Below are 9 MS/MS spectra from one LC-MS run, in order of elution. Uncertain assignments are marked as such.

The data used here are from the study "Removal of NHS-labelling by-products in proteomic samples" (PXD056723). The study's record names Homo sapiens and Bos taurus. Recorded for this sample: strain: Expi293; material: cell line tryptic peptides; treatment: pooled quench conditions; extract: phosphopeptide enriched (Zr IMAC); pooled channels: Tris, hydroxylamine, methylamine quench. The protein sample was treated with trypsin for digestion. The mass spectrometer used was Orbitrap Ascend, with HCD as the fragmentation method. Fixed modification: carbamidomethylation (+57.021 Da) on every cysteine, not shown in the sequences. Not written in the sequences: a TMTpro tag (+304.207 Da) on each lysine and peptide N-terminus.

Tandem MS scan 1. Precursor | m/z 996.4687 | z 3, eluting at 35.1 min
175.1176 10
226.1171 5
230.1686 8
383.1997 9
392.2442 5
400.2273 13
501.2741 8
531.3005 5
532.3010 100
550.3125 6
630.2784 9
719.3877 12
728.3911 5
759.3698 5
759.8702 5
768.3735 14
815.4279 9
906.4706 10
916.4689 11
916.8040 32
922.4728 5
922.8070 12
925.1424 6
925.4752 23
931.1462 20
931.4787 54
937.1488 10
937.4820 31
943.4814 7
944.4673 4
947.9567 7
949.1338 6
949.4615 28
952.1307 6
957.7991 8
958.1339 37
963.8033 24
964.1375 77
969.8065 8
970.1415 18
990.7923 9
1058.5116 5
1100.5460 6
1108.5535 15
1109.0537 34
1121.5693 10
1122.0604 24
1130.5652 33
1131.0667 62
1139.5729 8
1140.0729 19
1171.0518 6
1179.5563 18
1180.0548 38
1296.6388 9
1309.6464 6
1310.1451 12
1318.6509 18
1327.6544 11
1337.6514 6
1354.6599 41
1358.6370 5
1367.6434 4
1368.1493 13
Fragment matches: 175.1176 [y1], 383.1997 [y3-NH3], 392.2442 [b1], 400.2273 [y3], 501.2741 [y4], 532.3010 [b3-H3PO4], 630.2784 [b3], 768.3735 [b12-H3PO4++], 815.4279 [y7], 944.4673 [y8], 963.8033 [prec-H3PO4+++], 964.1375 [prec-H3PO4+++ iso1], 990.7923 [prec-NH3+++], 1058.5116 [y9], 1130.5652 [y21-H3PO4++], 1131.0667 [y21-H3PO4++ iso1], 1171.0518 [y21-NH3++], 1179.5563 [y21++], 1180.0548 [y21++ iso1], 1337.6514 [y12-NH3], 1354.6599 [y12]
Peptide matches: {"SGT(+79.97)PPRQGSITS(+79.97)PQANEQSVTPQR": "likely", "SGT(+79.97)PPRQGS(+79.97)ITSPQANEQSVTPQR": "long shot"}

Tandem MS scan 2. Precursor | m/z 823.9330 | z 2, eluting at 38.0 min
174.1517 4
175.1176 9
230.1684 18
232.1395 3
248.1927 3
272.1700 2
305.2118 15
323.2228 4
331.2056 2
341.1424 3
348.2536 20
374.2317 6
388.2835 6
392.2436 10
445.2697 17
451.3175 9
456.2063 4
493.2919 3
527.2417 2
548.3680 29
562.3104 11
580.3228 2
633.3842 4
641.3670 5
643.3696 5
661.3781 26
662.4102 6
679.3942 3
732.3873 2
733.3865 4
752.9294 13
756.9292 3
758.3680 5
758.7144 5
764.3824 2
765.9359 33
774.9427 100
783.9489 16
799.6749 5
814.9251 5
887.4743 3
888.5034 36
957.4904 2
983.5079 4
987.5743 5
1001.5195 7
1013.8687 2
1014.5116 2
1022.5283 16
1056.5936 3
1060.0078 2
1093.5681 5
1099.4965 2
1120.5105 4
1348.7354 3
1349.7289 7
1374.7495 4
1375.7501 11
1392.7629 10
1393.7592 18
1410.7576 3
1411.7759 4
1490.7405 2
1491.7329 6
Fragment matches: 305.2118 [cleaved tag], 341.1424 [internal PEN], 392.2436 [b1], 451.3175 [y1], 493.2919 [b2], 548.3680 [y2], 562.3104 [b3-H3PO4], 661.3781 [b4-H3PO4], 662.4102 [y3], 774.9427 [prec-H3PO4++], 814.9251 [prec-H2O++], 887.4743 [b6-H3PO4], 888.5034 [y5], 987.5743 [y6], 1001.5195 [b7-H3PO4], 1056.5936 [y7-H3PO4], 1099.4965 [b7]
Peptide matches: {"STS(+79.97)VPENPK": "near certain"}

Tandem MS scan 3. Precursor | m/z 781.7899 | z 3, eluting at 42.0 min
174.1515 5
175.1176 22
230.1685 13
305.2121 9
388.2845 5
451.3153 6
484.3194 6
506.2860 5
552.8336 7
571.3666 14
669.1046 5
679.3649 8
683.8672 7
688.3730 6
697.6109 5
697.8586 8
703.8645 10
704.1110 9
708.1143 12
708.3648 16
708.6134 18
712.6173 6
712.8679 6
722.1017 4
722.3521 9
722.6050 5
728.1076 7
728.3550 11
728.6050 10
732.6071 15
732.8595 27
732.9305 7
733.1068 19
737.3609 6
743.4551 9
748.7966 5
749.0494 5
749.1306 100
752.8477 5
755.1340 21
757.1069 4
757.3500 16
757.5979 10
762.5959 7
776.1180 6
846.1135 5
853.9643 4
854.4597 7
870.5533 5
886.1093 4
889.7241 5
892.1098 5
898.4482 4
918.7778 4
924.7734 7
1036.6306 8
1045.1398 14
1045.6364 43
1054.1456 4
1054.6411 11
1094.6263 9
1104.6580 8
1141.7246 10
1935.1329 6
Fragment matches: 175.1176 [y1], 305.2121 [cleaved tag], 484.3194 [y4], 506.2860 [b2], 552.8336 [b5-H3PO4++], 571.3666 [y7++], 749.1306 [prec-H3PO4+++], 776.1180 [prec-NH3+++], 870.5533 [y10-H3PO4++], 1104.6580 [b5-H3PO4], 1141.7246 [y7]
Peptide matches: {"SNPKS(+79.97)PQKPIVR": "very likely"}

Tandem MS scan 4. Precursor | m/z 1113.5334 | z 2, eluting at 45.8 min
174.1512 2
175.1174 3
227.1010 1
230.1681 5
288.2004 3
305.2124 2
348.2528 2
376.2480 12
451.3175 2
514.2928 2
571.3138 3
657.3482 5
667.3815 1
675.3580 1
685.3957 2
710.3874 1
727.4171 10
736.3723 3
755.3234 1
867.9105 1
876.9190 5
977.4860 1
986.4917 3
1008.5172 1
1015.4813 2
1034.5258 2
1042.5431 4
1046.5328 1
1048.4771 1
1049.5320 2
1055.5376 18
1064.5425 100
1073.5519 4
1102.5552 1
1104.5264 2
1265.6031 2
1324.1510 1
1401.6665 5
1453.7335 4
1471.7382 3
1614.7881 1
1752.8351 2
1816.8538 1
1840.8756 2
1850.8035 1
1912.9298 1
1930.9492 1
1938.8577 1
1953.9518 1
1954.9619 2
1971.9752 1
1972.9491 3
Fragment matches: 175.1174 [y1], 227.1010 [internal PE], 288.2004 [y2], 305.2124 [cleaved tag], 348.2528 [a1], 376.2480 [b1], 514.2928 [y4], 657.3482 [b4-H3PO4], 710.3874 [y6-NH3], 727.4171 [y6], 736.3723 [y14++], 755.3234 [b4], 876.9190 [y17-H3PO4++], 977.4860 [b17-H3PO4++], 1008.5172 [y9-H2O], 1064.5425 [prec-H3PO4++], 1102.5552 [b9-H3PO4], 1104.5264 [prec-H2O++], 1401.6665 [b12-H3PO4], 1453.7335 [y14-H2O], 1471.7382 [y14], 1614.7881 [b14-H3PO4], 1752.8351 [y17-H3PO4], 1840.8756 [b16-H3PO4], 1850.8035 [y17], 1938.8577 [b16], 1953.9518 [b17-H3PO4], 1954.9619 [b17-H3PO4 iso1]
Peptide matches: {"APS(+79.97)DSSLGTPSDGRPELR": "likely"}

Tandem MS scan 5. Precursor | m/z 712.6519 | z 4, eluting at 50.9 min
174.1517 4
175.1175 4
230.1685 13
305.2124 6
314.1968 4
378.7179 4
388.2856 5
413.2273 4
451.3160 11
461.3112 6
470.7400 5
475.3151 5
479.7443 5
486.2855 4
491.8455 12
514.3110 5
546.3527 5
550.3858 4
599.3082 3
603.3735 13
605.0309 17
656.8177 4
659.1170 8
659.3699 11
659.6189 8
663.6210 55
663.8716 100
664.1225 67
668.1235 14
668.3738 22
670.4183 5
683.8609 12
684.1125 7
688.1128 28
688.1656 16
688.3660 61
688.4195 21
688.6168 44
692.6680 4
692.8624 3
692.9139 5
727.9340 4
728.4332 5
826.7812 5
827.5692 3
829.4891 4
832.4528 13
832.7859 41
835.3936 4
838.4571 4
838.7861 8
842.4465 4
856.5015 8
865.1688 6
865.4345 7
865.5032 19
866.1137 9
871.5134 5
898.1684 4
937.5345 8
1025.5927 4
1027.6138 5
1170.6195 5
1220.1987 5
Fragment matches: 175.1175 [y1], 305.2124 [cleaved tag], 475.3151 [b2], 514.3110 [y6++], 546.3527 [b3], 603.3735 [b4], 605.0309 [y11+++], 838.4571 [b12-NH3++], 937.5345 [b8-H3PO4], 1025.5927 [y14-H3PO4++], 1027.6138 [y6]
Peptide matches: {"GLAGPPAS(+79.97)PGKAQPPKPER": "very likely"}

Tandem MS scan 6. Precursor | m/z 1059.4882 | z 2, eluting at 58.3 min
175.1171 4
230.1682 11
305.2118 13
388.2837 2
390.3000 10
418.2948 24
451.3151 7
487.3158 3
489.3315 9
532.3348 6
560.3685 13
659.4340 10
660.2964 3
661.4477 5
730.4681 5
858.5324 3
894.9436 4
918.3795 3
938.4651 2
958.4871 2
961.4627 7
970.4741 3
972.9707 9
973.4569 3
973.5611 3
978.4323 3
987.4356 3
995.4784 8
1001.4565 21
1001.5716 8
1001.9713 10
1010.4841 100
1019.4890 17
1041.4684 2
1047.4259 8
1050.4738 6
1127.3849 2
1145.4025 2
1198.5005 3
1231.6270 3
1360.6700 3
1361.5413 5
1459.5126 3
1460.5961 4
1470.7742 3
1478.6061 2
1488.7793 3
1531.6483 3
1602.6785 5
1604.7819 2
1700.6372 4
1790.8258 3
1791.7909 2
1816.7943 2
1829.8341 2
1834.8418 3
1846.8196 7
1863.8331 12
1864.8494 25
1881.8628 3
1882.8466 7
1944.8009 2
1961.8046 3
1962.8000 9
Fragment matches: 305.2118 [cleaved tag], 390.3000 [a1], 418.2948 [b1], 489.3315 [b2], 560.3685 [b3], 659.4340 [b4], 660.2964 [y7-H3PO4], 730.4681 [b5], 858.5324 [b6], 894.9436 [b14++], 918.3795 [y9-H3PO4], 938.4651 [b15++], 972.9707 [b16-H3PO4++], 973.5611 [b7], 1010.4841 [prec-H3PO4++], 1047.4259 [y10-H3PO4], 1050.4738 [prec-H2O++], 1127.3849 [y10-H2O], 1145.4025 [y10], 1231.6270 [b9], 1360.6700 [b10], 1361.5413 [y13-H3PO4], 1459.5126 [y13], 1460.5961 [y14-H3PO4], 1531.6483 [y15-H3PO4], 1602.6785 [y16-H3PO4], 1700.6372 [y16]
Peptide matches: {"LAAVAQDEEENASRSS(+79.97)G": "likely", "LAAVAQDEEENASRS(+79.97)SG": "long shot", "LAAVAQDEEENAS(+79.97)RSSG": "long shot"}

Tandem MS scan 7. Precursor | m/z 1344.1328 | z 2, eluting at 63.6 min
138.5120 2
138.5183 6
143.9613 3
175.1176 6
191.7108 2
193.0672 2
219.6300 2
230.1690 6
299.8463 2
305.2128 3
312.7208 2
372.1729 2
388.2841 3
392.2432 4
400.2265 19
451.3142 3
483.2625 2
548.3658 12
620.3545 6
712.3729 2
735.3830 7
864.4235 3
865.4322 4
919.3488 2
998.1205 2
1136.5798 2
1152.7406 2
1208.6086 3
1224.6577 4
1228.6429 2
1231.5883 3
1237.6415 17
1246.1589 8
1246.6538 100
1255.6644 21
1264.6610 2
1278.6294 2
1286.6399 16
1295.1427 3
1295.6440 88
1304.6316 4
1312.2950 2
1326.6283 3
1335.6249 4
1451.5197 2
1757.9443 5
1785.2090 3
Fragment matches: 175.1176 [y1], 305.2128 [cleaved tag], 392.2432 [b1], 400.2265 [y3], 483.2625 [y4-H3PO4], 620.3545 [b3], 712.3729 [y7-H3PO4], 735.3830 [b4], 864.4235 [b5], 1278.6294 [b9], 1295.1427 [prec-H3PO4++], 1335.6249 [prec-NH3++]
Peptide matches: {"SIDDEITEAKS(+79.97)GTAT(+79.97)PQR": "likely"}

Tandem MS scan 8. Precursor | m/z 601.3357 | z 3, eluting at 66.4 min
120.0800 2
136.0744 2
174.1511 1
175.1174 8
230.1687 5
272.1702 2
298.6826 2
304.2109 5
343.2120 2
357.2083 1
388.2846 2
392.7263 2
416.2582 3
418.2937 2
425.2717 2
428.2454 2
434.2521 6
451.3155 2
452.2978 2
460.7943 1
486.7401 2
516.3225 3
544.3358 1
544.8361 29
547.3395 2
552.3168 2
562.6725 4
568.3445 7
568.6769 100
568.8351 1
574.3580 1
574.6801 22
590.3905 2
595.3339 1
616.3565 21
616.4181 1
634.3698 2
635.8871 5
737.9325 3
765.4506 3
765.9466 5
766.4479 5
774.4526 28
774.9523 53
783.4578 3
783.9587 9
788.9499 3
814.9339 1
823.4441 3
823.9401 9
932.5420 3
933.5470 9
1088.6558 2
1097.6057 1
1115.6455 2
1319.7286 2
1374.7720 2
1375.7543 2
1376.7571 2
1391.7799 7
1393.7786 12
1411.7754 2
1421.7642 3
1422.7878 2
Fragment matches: 175.1174 [y1], 304.2109 [y2++], 425.2717 [y4++], 434.2521 [b1], 460.7943 [y5++], 544.8361 [y7++], 547.3395 [b2], 568.6769 [prec-H3PO4+++], 590.3905 [y2-NH3], 595.3339 [prec-H2O+++], 616.3565 [b3-H3PO4], 635.8871 [y9-H3PO4++], 765.4506 [b9-H3PO4++], 765.9466 [b9-H3PO4++ iso1], 766.4479 [b9-H3PO4++ iso2], 1088.6558 [y7], 1097.6057 [b8-H3PO4]
Peptide matches: {"ELS(+79.97)PAALEKR": "near certain"}

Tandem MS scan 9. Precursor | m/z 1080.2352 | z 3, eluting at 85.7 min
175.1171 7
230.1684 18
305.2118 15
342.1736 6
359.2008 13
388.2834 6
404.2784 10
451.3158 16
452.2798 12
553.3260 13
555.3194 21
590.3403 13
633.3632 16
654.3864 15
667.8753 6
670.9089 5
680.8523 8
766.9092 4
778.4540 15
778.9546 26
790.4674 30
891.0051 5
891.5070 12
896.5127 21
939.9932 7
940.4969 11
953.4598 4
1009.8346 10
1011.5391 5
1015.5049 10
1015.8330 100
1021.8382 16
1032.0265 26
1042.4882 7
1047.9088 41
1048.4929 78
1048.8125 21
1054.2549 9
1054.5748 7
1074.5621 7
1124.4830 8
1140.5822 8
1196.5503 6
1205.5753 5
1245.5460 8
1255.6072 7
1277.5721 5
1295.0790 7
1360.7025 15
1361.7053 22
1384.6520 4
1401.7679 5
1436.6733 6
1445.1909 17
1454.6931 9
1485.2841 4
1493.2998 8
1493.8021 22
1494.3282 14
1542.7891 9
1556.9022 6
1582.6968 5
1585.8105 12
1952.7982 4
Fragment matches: 305.2118 [cleaved tag], 451.3158 [y1], 452.2798 [b1], 553.3260 [b2], 680.8523 [y11++], 778.4540 [b9-H3PO4++], 778.9546 [b9-H3PO4++ iso1], 790.4674 [y4], 891.0051 [b12-H3PO4++], 939.9932 [b12++], 940.4969 [b12++ iso1], 1074.5621 [prec-NH3+++], 1360.7025 [y11], 1361.7053 [y11 iso1], 1585.8105 [y14]
Peptide matches: {"FTPVASKFS(+79.97)PGAPGGSGSQPNQK": "toss-up", "FTPVAS(+79.97)KFSPGAPGGSGSQPNQK": "long shot"}